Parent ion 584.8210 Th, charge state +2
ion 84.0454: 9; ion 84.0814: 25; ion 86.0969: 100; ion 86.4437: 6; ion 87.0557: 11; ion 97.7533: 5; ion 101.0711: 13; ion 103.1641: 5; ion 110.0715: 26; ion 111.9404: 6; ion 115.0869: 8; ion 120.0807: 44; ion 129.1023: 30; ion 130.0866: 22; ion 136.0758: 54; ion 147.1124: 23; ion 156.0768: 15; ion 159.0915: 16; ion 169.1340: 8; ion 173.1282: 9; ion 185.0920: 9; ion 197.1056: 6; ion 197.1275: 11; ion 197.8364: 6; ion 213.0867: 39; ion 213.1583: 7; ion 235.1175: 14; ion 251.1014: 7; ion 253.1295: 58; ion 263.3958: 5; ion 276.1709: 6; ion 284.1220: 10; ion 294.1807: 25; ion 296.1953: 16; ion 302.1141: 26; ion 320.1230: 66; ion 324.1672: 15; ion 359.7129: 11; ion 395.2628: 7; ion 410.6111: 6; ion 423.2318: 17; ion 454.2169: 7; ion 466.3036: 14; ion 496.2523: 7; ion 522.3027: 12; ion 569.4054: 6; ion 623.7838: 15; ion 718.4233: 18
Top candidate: YSSIPVVVAPH
How sure: confident
Mods: none
Formula: C55H85N13O15
Cleavages seen: 7 of 10
Cleavage: one end was not made by the enzyme
Labelled peaks: 86.0969 -> L/I immonium, 110.0715 -> H immonium, 136.0758 -> Y immonium, 156.0768 -> y1+, 169.1340 -> internal PV-CO, 197.1275 -> internal PV, 235.1175 -> y2-H2O+, 251.1014 -> b2+, 253.1295 -> y2+, 296.1953 -> internal PVV, 320.1230 -> b3-H2O+, 324.1672 -> y3+, 359.7129 -> y7++, 395.2628 -> internal PVVV, 423.2318 -> y4+, 466.3036 -> internal PVVVA, 522.3027 -> y5+, 718.4233 -> y7+

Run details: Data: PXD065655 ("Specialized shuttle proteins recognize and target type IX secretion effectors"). The sample originates from Flavobacterium johnsoniae. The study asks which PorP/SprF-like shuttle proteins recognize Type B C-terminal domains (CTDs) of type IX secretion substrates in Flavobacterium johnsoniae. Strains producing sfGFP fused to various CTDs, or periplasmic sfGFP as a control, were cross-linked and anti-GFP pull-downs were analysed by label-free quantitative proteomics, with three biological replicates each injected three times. Sample details: strain: CJ1827 (streptomycin-resistant derivative of ATCC 17061); material: cell lysate; medium: Casitone Yeast Extract (CYE); extract: anti-GFP co-immunoprecipitation after DSSO cross-linking. Enzyme: trypsin. The mass spectrometer used for acquisition was Q Exactive Plus. The software merged each recognised isotope cluster into one peak at charge 1.